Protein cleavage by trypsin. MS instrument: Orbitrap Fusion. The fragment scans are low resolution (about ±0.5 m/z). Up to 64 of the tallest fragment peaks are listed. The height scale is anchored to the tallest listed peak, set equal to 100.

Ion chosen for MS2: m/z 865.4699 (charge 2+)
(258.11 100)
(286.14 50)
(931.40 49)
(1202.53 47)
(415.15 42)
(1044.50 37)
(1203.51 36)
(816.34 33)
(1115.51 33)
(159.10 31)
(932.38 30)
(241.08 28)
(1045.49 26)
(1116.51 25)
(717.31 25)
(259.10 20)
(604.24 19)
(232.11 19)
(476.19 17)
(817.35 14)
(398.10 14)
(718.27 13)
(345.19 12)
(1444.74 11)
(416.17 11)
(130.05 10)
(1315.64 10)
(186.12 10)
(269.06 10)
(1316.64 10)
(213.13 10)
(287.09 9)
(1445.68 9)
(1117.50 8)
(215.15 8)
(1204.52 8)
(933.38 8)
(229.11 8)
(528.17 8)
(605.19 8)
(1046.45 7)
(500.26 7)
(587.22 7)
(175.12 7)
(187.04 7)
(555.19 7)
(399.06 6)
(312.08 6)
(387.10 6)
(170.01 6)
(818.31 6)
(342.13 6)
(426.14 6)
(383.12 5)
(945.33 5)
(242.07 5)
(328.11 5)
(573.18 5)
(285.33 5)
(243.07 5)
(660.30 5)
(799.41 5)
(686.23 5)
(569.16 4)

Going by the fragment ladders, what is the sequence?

The 2+ precursor ion, m/z 865.4699, has neutral mass 1728.925 Da.

The y series is read from the C-terminus and starts from water plus a proton (19.018):
y1 175.12: +156.10 = R
y2 232.11: +56.99 = G
y3 345.19: +113.08 = L/I
y4 476.19: +131.00 = M
y5 604.24: +128.05 = K/Q
y6 717.31: +113.07 = L/I
y7 816.34: +99.03 = V
y8 931.40: +115.06 = D
y9 1044.50: +113.10 = L/I
y10 1115.51: +71.01 = A
y11 1202.53: +87.02 = S
y12 1315.64: +113.11 = L/I
y13 1444.74: +129.10 = E
The whole peptide (MH+) lies 285.19 above the last y ion, matching a mass that would fit E + R, or V + W

b ions read from the N-terminal end; the starting point is a proton (1.007):
b2 286.14: +285.13 = a mass that would fit E + R, or V + W
b3 415.15: +129.01 = E
b4 528.17: +113.02 = L/I
b6 686.23: +158.06 = a mass that would fit A + S, or G + T

Result: {285.13}ELSALDVL(K/Q)MLGR, incomplete where a mass is shown. Any L could be I.

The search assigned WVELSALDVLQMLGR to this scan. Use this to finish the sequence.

285.13: WV, 285.148 by calculation
Peptide mass: 1728.923 Da (calculated).

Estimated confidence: 99%
Peak labels: 175.12 y1; 232.11 y2; 258.11 a2; 269.06 b2-NH3; 286.14 b2; 328.11 y3-NH3; 345.19 y3; 387.10 a3; 398.10 b3-NH3; 415.15 b3; 416.17 b3 M+1; 476.19 y4; 500.26 a4; 528.17 b4; 604.24 y5; 605.19 y5 M+1; 686.23 b6; 717.31 y6; 718.27 y6 M+1; 816.34 y7; 817.35 y7 M+1; 931.40 y8; 932.38 y8 M+1; 1044.50 y9; 1045.49 y9 M+1; 1115.51 y10; 1116.51 y10 M+1; 1202.53 y11; 1203.51 y11 M+1; 1315.64 y12; 1316.64 y12 M+1; 1444.74 y13; 1445.68 y13 M+1